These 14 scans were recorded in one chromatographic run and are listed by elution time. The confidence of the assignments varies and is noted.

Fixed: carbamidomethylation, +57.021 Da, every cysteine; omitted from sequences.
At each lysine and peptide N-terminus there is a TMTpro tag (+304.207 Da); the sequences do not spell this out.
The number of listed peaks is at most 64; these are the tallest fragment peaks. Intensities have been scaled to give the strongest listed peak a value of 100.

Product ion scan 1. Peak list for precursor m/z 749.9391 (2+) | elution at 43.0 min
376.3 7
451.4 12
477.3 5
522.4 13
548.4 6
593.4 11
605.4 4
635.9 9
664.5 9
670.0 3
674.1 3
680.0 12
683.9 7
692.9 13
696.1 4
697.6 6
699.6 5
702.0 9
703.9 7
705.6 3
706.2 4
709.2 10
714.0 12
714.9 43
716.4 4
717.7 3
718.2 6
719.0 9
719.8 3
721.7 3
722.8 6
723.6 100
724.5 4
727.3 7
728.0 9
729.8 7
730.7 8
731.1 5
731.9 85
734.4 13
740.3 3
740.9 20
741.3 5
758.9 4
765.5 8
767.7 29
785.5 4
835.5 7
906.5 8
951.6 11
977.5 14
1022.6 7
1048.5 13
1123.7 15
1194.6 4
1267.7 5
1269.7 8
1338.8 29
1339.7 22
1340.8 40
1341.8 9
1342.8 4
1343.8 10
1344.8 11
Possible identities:
#1 ATAGETAAAK (very high, 99%)
Theoretical neutral mass: 1497.8648 Da; Mass error: -0.8 ppm; Intensity explained: 24%; Bonds covered: 9 of 9; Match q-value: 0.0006
Fragment matches:
m/z 376.3: b1+
m/z 451.4: y1+
m/z 477.3: b2+
m/z 522.4: y2+
m/z 548.4: b3+
m/z 593.4: y3+
m/z 605.4: b4+
m/z 664.5: y4+
m/z 716.4: b5-H2O+
m/z 734.4: b5+
m/z 740.9: parent-H2O++
m/z 765.5: y5+
m/z 835.5: b6+
m/z 906.5: b7+
m/z 951.6: y7+
m/z 977.5: b8+
m/z 1022.6: y8+
m/z 1048.5: b9+
m/z 1123.7: y9+

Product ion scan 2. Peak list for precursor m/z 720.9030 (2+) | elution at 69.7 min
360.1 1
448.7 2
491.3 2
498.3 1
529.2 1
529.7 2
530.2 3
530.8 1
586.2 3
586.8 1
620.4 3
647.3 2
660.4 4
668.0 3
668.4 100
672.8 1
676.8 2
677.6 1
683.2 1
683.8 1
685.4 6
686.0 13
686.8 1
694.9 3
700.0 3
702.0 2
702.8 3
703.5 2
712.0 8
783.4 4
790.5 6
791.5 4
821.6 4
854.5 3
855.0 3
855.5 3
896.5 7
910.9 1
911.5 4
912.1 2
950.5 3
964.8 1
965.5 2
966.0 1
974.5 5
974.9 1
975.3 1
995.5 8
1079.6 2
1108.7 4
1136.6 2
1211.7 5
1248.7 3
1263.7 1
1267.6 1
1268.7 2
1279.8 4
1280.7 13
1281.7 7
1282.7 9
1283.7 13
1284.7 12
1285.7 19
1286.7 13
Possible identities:
#1 GEEYLVLSAR (high, 90%)
Theoretical neutral mass: 1439.7945 Da; Mass error: -2.1 ppm; Intensity explained: 12%; Bonds covered: 6 of 9; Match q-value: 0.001
Fragment matches:
m/z 620.4: b3+
m/z 712.0: parent-H2O++
m/z 783.4: b4+
m/z 821.6: y7+
m/z 896.5: b5+
m/z 950.5: y8+
m/z 995.5: b6+
m/z 1108.7: b7+
m/z 1248.7: b9-H2O+

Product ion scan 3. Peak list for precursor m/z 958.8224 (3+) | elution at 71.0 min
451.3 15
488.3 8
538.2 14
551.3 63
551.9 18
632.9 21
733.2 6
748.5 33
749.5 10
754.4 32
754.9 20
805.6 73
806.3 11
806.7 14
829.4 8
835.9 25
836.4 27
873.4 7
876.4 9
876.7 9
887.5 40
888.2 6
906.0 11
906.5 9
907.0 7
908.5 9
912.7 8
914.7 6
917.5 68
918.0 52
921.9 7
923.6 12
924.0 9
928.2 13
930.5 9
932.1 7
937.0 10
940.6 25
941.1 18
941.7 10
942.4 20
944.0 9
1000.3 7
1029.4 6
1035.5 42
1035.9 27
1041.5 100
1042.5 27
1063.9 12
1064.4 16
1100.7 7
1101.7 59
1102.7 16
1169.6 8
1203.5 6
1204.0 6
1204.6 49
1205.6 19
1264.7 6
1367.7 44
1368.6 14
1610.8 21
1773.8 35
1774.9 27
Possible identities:
#1 NSDADLVYYGGEYPQAGPLSK, carrying a sodium ion in place of a proton (+21.982 Da) at an undetermined site (high, 90%)
Fragment matches:
m/z 451.3: y1+
m/z 488.3: b2-H2O+
m/z 538.2: y2+
m/z 551.3: y8++
m/z 632.9: y9++
m/z 748.5: y4+
m/z 749.5: y4+ isotope
m/z 754.4: y12++
m/z 805.6: y5+
m/z 806.3: b12++
m/z 829.4: b5+
m/z 836.4: y13++
m/z 876.7: y6+
m/z 887.5: b13++
m/z 908.5: y14-H2O++
m/z 917.5: y14++
m/z 942.4: b6+
m/z 1000.3: b15++
m/z 1035.5: b16++
m/z 1041.5: b7+
m/z 1042.5: b7+ isotope
m/z 1064.4: b17++
m/z 1101.7: y8+
m/z 1102.7: y8+ isotope
m/z 1203.5: b20-H2O++
m/z 1204.6: b8+
m/z 1205.6: b8+ isotope
m/z 1264.7: y9+
m/z 1367.7: b9+
m/z 1368.6: b9+ isotope
m/z 1610.8: b12+
m/z 1773.8: b13+
m/z 1774.9: b13+ isotope

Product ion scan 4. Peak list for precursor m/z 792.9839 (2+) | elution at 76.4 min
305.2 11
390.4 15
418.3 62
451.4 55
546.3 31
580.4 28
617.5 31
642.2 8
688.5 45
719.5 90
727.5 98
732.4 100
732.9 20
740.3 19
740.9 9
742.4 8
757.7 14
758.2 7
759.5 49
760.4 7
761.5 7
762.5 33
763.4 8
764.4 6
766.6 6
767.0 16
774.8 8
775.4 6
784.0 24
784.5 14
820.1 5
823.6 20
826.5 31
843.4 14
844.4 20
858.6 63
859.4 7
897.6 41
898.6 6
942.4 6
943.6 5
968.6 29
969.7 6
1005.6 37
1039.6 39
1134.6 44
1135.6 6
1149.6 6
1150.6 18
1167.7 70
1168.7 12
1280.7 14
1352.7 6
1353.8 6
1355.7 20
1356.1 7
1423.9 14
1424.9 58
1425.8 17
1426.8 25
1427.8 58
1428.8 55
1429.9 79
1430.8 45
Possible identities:
#1 IQAAAVFEK (very high, 99%)
Theoretical neutral mass: 1583.9532 Da; Mass error: +0.0 ppm; Intensity explained: 50%; Bonds covered: 8 of 8; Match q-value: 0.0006
Fragment matches:
m/z 390.4: a1+
m/z 418.3: b1+
m/z 451.4: y1+
m/z 546.3: b2+
m/z 580.4: y2+
m/z 617.5: b3+
m/z 688.5: b4+
m/z 727.5: y3+
m/z 742.4: b5-NH3+
m/z 759.5: b5+
m/z 760.4: b5+ isotope
m/z 784.0: parent-H2O++
m/z 826.5: y4+
m/z 858.6: b6+
m/z 859.4: b6+ isotope
m/z 897.6: y5+
m/z 898.6: y5+ isotope
m/z 968.6: y6+
m/z 969.7: y6+ isotope
m/z 1005.6: b7+
m/z 1039.6: y7+
m/z 1134.6: b8+
m/z 1135.6: b8+ isotope
m/z 1149.6: y8-H2O+
m/z 1150.6: y8-NH3+
m/z 1167.7: y8+
m/z 1168.7: y8+ isotope

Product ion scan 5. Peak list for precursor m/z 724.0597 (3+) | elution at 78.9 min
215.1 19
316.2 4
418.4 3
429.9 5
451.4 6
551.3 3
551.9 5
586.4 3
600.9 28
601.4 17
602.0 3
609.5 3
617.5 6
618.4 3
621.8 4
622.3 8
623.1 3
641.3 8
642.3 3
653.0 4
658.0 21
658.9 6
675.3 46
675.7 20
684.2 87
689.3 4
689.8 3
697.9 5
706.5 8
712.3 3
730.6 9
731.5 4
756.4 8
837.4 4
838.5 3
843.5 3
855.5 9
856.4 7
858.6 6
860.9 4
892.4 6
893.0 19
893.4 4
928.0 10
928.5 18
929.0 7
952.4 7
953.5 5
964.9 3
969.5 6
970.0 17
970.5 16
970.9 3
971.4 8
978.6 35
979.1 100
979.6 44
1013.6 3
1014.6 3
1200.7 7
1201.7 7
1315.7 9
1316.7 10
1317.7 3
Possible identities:
#1 LQAIGADQVDPGTNVATPV (high, 90%)
Theoretical neutral mass: 2169.1602 Da; Mass error: -1.3 ppm; Intensity explained: 28%; Bonds covered: 9 of 18; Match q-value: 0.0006
Fragment matches:
m/z 215.1: y2+
m/z 316.2: y3+
m/z 418.4: b1+
m/z 600.9: b9++
m/z 617.5: b3+
m/z 697.9: b11-H2O++
m/z 730.6: b4+
m/z 731.5: b4+ isotope
m/z 837.4: y9-H2O+
m/z 855.5: y9+
m/z 858.6: b6+
m/z 893.0: b15++
m/z 928.0: b16++
m/z 952.4: y10-H2O+
m/z 969.5: b17-H2O++
m/z 970.5: y10+
m/z 978.6: b17++
m/z 1200.7: b9+
m/z 1201.7: b9+ isotope
m/z 1315.7: b10+

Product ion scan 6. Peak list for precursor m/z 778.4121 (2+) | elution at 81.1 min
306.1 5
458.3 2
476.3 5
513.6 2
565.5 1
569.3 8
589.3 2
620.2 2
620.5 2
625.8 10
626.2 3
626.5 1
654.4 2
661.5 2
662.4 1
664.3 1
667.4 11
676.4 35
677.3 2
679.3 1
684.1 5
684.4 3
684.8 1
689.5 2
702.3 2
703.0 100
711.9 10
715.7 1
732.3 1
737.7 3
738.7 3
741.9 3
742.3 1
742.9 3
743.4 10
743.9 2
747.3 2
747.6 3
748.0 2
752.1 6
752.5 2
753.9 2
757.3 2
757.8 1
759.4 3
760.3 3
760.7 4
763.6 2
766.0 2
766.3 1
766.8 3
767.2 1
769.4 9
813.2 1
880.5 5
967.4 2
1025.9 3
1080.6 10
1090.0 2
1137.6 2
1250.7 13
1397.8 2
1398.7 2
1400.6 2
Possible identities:
#1 VTDPYSLGLTAD (very high, 99%)
Theoretical neutral mass: 1554.8102 Da; Mass error: -0.4 ppm; Intensity explained: 26%; Bonds covered: 5 of 11; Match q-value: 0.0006
Fragment matches:
m/z 306.1: y3+
m/z 476.3: y5+
m/z 589.3: y6+
m/z 676.4: y7+
m/z 677.3: y7+ isotope
m/z 769.4: parent-H2O++
m/z 880.5: b5+
m/z 967.4: b6+
m/z 1080.6: b7+
m/z 1137.6: b8+
m/z 1250.7: b9+

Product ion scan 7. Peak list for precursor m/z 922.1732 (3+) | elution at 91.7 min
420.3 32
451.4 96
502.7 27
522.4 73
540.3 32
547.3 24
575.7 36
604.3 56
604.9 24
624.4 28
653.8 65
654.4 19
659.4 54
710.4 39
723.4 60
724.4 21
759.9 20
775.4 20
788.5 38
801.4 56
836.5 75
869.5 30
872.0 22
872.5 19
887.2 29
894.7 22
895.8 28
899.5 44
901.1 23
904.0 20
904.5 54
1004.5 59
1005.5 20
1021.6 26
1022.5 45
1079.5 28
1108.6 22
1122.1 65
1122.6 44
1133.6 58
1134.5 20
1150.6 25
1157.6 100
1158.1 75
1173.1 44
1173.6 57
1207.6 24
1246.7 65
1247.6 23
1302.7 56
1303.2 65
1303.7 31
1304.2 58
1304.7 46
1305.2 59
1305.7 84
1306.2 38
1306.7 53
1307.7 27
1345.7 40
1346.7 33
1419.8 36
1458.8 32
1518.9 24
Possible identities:
#1 N[Deamidated]GFVLGEGAGVIVLESEEHAK (high, 95%)
Theoretical neutral mass: 2763.4940 Da; Mass error: +1.4 ppm; Intensity explained: 55%; Bonds covered: 17 of 20; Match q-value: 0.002
Fragment matches:
m/z 420.3: b1+
m/z 451.4: y1+
m/z 522.4: y2+
m/z 604.3: b10++
m/z 624.4: b3+
m/z 653.8: b11++
m/z 659.4: y3+
m/z 710.4: b12++
m/z 723.4: b4+
m/z 724.4: b4+ isotope
m/z 759.9: b13++
m/z 788.5: y4+
m/z 836.5: b5+
m/z 872.0: y14++ or b15-H2O++
m/z 1004.5: y6+
m/z 1005.5: y6+ isotope
m/z 1021.6: y17++
m/z 1022.5: b7+
m/z 1079.5: b8+
m/z 1122.1: b19++
m/z 1133.6: y7+
m/z 1134.5: y7+ isotope
m/z 1150.6: b9+
m/z 1157.6: b20++
m/z 1173.6: y20++
m/z 1207.6: b10+
m/z 1246.7: y8+
m/z 1247.6: y8+ isotope
m/z 1345.7: y9+
m/z 1346.7: y9+ isotope
m/z 1419.8: b12+
m/z 1458.8: y10+
m/z 1518.9: b13+

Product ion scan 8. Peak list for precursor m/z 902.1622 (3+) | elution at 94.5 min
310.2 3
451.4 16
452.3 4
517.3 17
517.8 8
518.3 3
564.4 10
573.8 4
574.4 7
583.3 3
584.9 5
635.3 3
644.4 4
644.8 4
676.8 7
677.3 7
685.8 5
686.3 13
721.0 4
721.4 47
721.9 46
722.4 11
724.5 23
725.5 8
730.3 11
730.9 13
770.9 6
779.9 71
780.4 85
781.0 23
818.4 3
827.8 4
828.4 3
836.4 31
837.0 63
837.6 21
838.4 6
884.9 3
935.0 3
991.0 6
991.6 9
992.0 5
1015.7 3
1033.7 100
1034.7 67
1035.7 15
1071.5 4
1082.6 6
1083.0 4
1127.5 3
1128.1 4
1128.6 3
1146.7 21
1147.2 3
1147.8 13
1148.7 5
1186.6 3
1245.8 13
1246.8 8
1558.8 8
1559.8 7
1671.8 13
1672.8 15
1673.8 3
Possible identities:
#1 SDAYTGDTATTAVLPVLCLK (high, 90%)
Theoretical neutral mass: 2703.4650 Da; Mass error: -0.1 ppm; Intensity explained: 59%; Bonds covered: 10 of 19; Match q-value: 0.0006
Fragment matches:
m/z 451.4: y1+
m/z 452.3: y1+ isotope
m/z 517.3: y6++
m/z 564.4: y2+
m/z 573.8: y7++
m/z 635.3: b10-H2O++
m/z 644.4: b10++
m/z 685.8: b11-H2O++
m/z 721.4: b12-H2O++
m/z 724.5: y3+
m/z 725.5: y3+ isotope
m/z 730.3: b12++
m/z 770.9: b13-H2O++
m/z 779.9: b13++
m/z 836.4: b14++
m/z 837.6: y4+
m/z 838.4: y4+ isotope
m/z 884.9: b15++
m/z 991.0: b17++
m/z 1015.7: y6-H2O+
m/z 1033.7: y6+
m/z 1034.7: y6+ isotope
m/z 1127.5: b19++
m/z 1146.7: y7+
m/z 1186.6: b9+
m/z 1245.8: y8+
m/z 1246.8: y8+ isotope
m/z 1558.8: b13+
m/z 1559.8: b13+ isotope
m/z 1671.8: b14+
m/z 1672.8: b14+ isotope

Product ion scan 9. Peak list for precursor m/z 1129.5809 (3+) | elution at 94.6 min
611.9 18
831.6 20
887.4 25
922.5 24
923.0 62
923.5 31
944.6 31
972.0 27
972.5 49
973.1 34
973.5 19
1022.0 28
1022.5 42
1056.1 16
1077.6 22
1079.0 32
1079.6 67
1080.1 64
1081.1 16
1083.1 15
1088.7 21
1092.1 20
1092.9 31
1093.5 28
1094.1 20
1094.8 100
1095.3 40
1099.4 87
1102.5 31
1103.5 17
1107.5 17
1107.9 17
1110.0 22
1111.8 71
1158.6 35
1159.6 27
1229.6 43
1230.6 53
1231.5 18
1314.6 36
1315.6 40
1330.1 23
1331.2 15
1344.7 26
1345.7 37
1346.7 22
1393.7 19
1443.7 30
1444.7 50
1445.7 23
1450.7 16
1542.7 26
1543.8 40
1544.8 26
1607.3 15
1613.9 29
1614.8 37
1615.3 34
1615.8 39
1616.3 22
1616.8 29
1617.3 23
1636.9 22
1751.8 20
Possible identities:
#1 EQN[Deamidated]QLSFAAVTAAHAVVDAGGEGEVAAAELR (low, 45%)
#2 EQ[Deamidated]NQLSFAAVTAAHAVVDAGGEGEVAAAELR (very low, 15%)
#3 EQNQ[Deamidated]LSFAAVTAAHAVVDAGGEGEVAAAELR (very low, 15%)
The fragments leave the site open.
Fragment matches for the first candidate:
m/z 887.4: b14++
m/z 923.0: b15++
m/z 972.5: b16++
m/z 1022.0: b17++
m/z 1079.6: b18++
m/z 1158.6: y12+
m/z 1159.6: y12+ isotope
m/z 1229.6: y13+
m/z 1330.1: b24++
m/z 1344.7: y14+
m/z 1393.7: b10+
m/z 1443.7: y15+
m/z 1450.7: b27++
m/z 1542.7: y16+
m/z 1607.3: b30++
m/z 1613.9: y17+
m/z 1636.9: b13+

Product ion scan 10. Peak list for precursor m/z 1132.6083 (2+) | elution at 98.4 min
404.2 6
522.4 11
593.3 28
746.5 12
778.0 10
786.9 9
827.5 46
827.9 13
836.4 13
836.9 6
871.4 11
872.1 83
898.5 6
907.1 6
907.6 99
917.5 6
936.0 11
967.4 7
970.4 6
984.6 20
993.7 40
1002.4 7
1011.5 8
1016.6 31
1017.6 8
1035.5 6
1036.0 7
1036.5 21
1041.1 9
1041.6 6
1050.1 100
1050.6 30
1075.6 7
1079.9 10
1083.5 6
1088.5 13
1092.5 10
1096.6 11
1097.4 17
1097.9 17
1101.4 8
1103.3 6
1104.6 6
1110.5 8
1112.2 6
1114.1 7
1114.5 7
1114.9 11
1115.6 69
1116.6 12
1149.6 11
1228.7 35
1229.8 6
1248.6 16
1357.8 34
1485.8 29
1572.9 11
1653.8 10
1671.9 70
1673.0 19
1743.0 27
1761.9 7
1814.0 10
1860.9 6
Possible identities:
#1 VVDGAGNVVLEQSVAAGDIF (very high, 99%)
Theoretical neutral mass: 2263.2021 Da; Mass error: -0.0 ppm; Intensity explained: 49%; Bonds covered: 13 of 19; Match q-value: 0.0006
Fragment matches:
m/z 404.2: b1+
m/z 522.4: y5+
m/z 593.3: y6+
m/z 746.5: b5+
m/z 907.6: y9+
m/z 917.5: b7+
m/z 1016.6: b8+
m/z 1017.6: b8+ isotope
m/z 1036.5: y10+
m/z 1115.6: b9+
m/z 1116.6: b9+ isotope
m/z 1149.6: y11+
m/z 1228.7: b10+
m/z 1229.8: b10+ isotope
m/z 1248.6: y12+
m/z 1357.8: b11+
m/z 1485.8: b12+
m/z 1572.9: b13+
m/z 1653.8: b14-H2O+
m/z 1671.9: b14+
m/z 1673.0: b14+ isotope
m/z 1743.0: b15+
m/z 1761.9: y18+
m/z 1814.0: b16+
m/z 1860.9: y19+

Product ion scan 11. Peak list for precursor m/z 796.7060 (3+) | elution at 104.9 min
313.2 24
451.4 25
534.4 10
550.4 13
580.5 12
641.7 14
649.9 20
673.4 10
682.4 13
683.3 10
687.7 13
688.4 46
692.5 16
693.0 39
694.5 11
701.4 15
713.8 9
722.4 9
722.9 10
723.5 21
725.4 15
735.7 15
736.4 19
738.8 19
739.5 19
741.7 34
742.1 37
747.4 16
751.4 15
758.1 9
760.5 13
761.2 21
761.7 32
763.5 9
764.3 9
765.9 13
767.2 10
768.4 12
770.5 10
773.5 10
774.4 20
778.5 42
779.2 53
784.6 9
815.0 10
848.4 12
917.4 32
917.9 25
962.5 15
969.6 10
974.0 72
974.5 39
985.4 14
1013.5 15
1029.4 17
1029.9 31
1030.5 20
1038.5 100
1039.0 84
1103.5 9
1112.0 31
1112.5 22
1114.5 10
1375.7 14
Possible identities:
#1 TYTEWENFTDNQIEFF (high, 90%)
Theoretical neutral mass: 2387.0918 Da; Mass error: +1.8 ppm; Intensity explained: 28%; Bonds covered: 8 of 15; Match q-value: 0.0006
Fragment matches:
m/z 313.2: y2+
m/z 688.4: b8++
m/z 738.8: b9++
m/z 917.4: b12++
m/z 974.0: b13++
m/z 985.4: b5+
m/z 1013.5: y8+
m/z 1029.4: b14-H2O++
m/z 1038.5: b14++
m/z 1112.0: b15++
m/z 1114.5: b6+
m/z 1375.7: b8+

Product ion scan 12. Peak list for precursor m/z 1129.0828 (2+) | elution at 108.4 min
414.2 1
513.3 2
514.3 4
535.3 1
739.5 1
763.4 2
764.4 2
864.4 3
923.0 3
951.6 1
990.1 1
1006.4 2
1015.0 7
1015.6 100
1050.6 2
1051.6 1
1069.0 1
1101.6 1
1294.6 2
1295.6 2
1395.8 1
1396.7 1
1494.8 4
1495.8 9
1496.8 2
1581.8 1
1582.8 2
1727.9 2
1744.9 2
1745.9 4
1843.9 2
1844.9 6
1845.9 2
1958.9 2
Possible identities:
#1 GVFEDVVDETVSYVNAPL (high, 90%)
Theoretical neutral mass: 2256.1486 Da; Mass error: +1.1 ppm; Intensity explained: 11%; Bonds covered: 6 of 17; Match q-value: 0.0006
Fragment matches:
m/z 414.2: y4+
m/z 513.3: y5+
m/z 763.4: y7+
m/z 764.4: y7+ isotope
m/z 1294.6: b9+
m/z 1395.8: b10+
m/z 1494.8: b11+
m/z 1581.8: b12+
m/z 1744.9: b13+
m/z 1843.9: b14+

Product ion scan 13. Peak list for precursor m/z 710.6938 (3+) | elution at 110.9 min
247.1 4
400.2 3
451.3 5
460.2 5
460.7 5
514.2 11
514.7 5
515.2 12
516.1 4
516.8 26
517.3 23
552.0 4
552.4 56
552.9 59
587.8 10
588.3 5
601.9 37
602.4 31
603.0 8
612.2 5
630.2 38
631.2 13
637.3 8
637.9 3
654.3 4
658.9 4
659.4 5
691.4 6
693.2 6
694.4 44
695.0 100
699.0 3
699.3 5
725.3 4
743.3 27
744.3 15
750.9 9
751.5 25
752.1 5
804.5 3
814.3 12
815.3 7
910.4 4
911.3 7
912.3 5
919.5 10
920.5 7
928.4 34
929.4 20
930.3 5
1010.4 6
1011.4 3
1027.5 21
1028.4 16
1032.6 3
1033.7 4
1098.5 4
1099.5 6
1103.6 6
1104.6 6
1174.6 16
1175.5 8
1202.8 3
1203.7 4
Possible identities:
#1 SWLLDLAVNALDDDEH (very high, 99%)
Theoretical neutral mass: 2129.0602 Da; Mass error: -0.3 ppm; Intensity explained: 56%; Bonds covered: 11 of 15; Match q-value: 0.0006
Fragment matches:
m/z 400.2: y3+
m/z 514.2: y9++
m/z 515.2: y4+
m/z 516.1: y4+ isotope
m/z 516.8: b6++
m/z 552.4: b7++
m/z 601.9: b8++
m/z 612.2: y5-H2O+
m/z 630.2: y5+
m/z 631.2: y5+ isotope
m/z 658.9: b9++
m/z 691.4: b3+
m/z 694.4: b10++
m/z 725.3: y6-H2O+
m/z 743.3: y6+
m/z 744.3: y6+ isotope
m/z 750.9: b11++
m/z 804.5: b4+
m/z 814.3: y7+
m/z 815.3: y7+ isotope
m/z 910.4: y8-H2O+
m/z 911.3: y8-NH3+
m/z 912.3: y8-NH3+ isotope
m/z 919.5: b5+
m/z 920.5: b5+ isotope
m/z 928.4: y8+
m/z 929.4: y8+ isotope
m/z 1010.4: y9-NH3+
m/z 1011.4: y9-NH3+ isotope
m/z 1027.5: y9+
m/z 1028.4: y9+ isotope
m/z 1032.6: b6+
m/z 1098.5: y10+
m/z 1103.6: b7+
m/z 1202.8: b8+

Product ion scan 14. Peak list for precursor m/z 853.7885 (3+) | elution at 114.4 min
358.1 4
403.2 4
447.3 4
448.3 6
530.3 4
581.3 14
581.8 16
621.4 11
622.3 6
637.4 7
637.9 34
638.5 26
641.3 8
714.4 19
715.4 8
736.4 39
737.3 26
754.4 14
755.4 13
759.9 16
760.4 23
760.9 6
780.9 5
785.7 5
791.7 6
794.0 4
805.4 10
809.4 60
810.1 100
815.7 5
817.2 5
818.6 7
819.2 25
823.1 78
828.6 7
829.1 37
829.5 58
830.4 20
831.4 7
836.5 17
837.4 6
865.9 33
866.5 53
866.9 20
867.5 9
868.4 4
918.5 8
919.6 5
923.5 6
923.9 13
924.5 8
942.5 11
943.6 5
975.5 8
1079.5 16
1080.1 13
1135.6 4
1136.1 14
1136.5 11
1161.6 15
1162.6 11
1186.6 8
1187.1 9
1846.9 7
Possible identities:
#1 GAATAELGWIDEVLDPDVLTIG (high, 90%)
Theoretical neutral mass: 2558.3440 Da; Mass error: -0.1 ppm; Intensity explained: 35%; Bonds covered: 12 of 21; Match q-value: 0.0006
Fragment matches:
m/z 403.2: y4+
m/z 637.9: b10++
m/z 714.4: y7+
m/z 715.4: y7+ isotope
m/z 759.9: b12++
m/z 805.4: b6+
m/z 809.4: b13++
m/z 829.5: y8+
m/z 830.4: y8+ isotope
m/z 865.9: b14++
m/z 918.5: b7+
m/z 919.6: b7+ isotope
m/z 923.9: b15++
m/z 924.5: y9-H2O+
m/z 942.5: y9+
m/z 943.6: y9+ isotope
m/z 975.5: b8+
m/z 1079.5: b18++
m/z 1135.6: b19++
m/z 1161.6: b9+
m/z 1162.6: b9+ isotope
m/z 1186.6: b20++

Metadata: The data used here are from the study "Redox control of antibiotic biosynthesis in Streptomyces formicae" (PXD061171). Species of origin: Streptomyces formicae. Digested with trypsin. MS instrument: Orbitrap Eclipse | fragmentation: CID. Fragment m/z values are accurate only to about 0.5.